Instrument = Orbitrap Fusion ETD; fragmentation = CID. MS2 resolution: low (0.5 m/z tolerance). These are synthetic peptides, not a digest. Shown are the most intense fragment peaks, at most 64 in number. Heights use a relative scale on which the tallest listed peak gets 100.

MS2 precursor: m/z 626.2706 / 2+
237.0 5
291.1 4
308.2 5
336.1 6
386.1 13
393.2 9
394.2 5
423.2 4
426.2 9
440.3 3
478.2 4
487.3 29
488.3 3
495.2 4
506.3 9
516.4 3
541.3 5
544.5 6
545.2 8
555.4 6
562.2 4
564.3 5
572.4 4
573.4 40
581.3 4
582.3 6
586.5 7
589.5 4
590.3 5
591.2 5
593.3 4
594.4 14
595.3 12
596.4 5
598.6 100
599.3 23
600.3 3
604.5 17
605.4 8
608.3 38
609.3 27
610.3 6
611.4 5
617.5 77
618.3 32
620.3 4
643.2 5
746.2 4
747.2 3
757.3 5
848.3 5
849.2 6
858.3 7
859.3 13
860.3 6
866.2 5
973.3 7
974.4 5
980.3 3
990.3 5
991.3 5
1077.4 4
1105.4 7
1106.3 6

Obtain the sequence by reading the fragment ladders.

The precursor m/z of 626.2706 at charge 2+ translates to a neutral mass of 1250.527 Da.

Stepping through the y ions from the C-terminus, beginning from water plus a proton (19.018):
y ion 393.2: +374.2 = a gap of unknown composition
y ion 506.3: +113.1 = L/I
y ion 643.2: +136.9 = H
y ion 757.3: +114.1 = N
End of the y ladder to MH+: 494.2 = a gap of unknown composition

In the b series, reading runs from the N-terminus and begins at a proton (1.007):
b ion 394.2: +393.2 = a gap of unknown composition
b ion 495.2: +101.0 = T
b ion 746.2: +251.0 = a gap that fits H + N (order open)
b ion 859.3: +113.1 = L/I
b ion 990.3: +131.0 = M
b ion 1105.4: +115.1 = D
What is left from the last b ion to MH+ less water: 128.1 = K/Q

Combined: {393.2}TNHLMD(K/Q). These steps give only the mass of each gap. Any L could be I.

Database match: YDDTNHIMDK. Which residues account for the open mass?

Gap 393.2 -> YDD (393.117)
Total: 1250.524 Da calculated, 1250.527 Da from the precursor.

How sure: 0.99
Identified fragments: 617.5 precursor-18^2, 487.3 y8^2, 859.3 b7, 506.3 y4, 393.2 y3, 545.2 y9^2, 1105.4 b9, 1106.3 b9 iso1, 860.3 b7 iso1, 757.3 y6, 394.2 b3, 990.3 b8, 643.2 y5, 746.2 b6, 495.2 b4, 581.3 a5, 1077.4 a9